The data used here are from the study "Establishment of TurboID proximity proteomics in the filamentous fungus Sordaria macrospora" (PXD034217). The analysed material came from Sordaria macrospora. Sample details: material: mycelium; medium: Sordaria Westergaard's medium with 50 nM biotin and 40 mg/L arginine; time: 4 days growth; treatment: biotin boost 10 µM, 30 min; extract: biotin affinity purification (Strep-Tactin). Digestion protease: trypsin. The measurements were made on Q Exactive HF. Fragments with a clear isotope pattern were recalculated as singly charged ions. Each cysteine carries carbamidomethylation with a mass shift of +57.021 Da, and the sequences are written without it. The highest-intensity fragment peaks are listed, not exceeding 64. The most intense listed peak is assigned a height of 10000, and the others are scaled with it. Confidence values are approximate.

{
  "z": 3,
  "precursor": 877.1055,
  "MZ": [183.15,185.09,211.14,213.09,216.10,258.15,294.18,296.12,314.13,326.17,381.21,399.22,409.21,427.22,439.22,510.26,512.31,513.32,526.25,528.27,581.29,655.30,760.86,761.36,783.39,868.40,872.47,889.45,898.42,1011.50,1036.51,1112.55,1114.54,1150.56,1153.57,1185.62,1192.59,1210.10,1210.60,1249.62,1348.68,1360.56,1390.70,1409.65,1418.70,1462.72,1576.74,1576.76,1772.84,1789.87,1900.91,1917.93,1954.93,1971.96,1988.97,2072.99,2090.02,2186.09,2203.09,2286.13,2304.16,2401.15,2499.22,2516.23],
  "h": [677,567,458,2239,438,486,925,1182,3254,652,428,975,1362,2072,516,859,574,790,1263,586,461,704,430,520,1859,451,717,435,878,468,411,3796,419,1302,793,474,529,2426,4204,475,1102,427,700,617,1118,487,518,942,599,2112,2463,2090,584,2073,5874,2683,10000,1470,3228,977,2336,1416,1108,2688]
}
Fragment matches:
439.22 → y3
526.25 → y4
655.30 → y5
783.39 → y6
898.42 → y7
1011.50 → y8
1112.55 → y9
1348.68 → y11
1462.72 → y12
1576.76 → y13
1789.87 → y15
1917.93 → y16
1988.97 → y17
2090.02 → y18
2203.09 → y19
2304.16 → y20
1210.10 → y21++
2516.23 → y22
211.14 → b2
326.17 → b3
427.22 → b4
1418.70 → b13
258.15 → y2-H2O
1772.84 → y15-NH3
1900.91 → y16-NH3
1971.96 → y17-NH3
2072.99 → y18-NH3
1036.51 → y18-H2O++
2186.09 → y19-NH3
2286.13 → y20-H2O
2401.15 → y21-H2O
2499.22 → y22-NH3
1249.62 → y22-H2O++
409.21 → b4-H2O
183.15 → a2
399.22 → a4
1390.70 → a13
185.09 → PD-CO internal
213.09 → PD internal
296.12 → PDT-H2O internal
314.13 → PDT internal
528.27 → PDTLT internal
1210.60 → y21++ M+1
Leading candidate: IPDTLTAQNVNNHVTLDKESYEK [0.99]
Molecular formula: C113H181N31O41; Mass error: -3.2 ppm; Intensity explained: 86%; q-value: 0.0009; Protein match: Uncharacterized protein (SMACR_06292, A0A8S8ZWH9); Position in protein: 90-112; Taxon: Sordaria macrospora; Precursor neutral mass: 2628.295 Da